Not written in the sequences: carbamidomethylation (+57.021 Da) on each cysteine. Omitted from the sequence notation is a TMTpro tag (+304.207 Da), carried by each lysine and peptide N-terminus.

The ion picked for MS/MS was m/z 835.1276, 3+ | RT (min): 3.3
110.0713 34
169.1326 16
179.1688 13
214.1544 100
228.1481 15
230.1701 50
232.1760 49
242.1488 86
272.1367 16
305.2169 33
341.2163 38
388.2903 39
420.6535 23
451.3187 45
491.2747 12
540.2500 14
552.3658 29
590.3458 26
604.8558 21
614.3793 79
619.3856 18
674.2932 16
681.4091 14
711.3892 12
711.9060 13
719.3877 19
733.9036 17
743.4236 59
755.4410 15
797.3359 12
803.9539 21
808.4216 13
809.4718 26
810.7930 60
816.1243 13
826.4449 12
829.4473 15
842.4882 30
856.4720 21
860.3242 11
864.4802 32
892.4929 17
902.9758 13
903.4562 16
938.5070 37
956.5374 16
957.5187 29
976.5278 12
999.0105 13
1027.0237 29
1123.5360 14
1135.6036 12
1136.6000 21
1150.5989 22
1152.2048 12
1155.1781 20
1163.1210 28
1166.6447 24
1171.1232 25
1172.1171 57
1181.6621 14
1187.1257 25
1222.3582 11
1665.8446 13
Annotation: 451.32 (y1 +K), 552.37 (y2 +T), 681.41 (y3 +E), 809.47 (y4 +Q), 938.51 (y5 +E), 1166.64 (y7 +EV), 864.48 (y9²⁺ +KE), 957.52 (y11²⁺ +EG), 491.27 (b2 +GE), 590.35 (b3 +V), 719.39 (b4 +E), 604.86 (b6²⁺ +GK), 733.90 (b8²⁺ +EE), 976.53 (b12²⁺), 1027.02 (b13²⁺ +T), 902.98 (b11-H2O²⁺), 903.46 (b11-NH3²⁺), 829.45 (p-NH3³⁺)
Top candidate: GEVEGKEEVEQETK
Match confidence: 99%
Also possible: nothing close
Chemical formula: C89[13C]21H182N20[15N]6O38
Monoisotopic mass: 2502.3635 Da
Precursor error: -1.0 ppm
Intensity explained: 25%
Bond coverage: 12 of 13
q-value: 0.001
Source protein: Neurofilament medium polypeptide (NEFM, P07197)
Location: 804-817
Species: Homo sapiens
Observed mass: 2502.361 Da
Order taken from the database: G1-E2

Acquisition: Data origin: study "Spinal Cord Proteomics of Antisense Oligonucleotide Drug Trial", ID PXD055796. Taxonomy: Homo sapiens. The sample: run type: fraction series; material: spinal cord tissue; extract: high-pH reversed-phase peptide fraction; fraction: 43. Proteins were cut into peptides with trypsin. Instrument: Orbitrap Astral (fragmentation by HCD).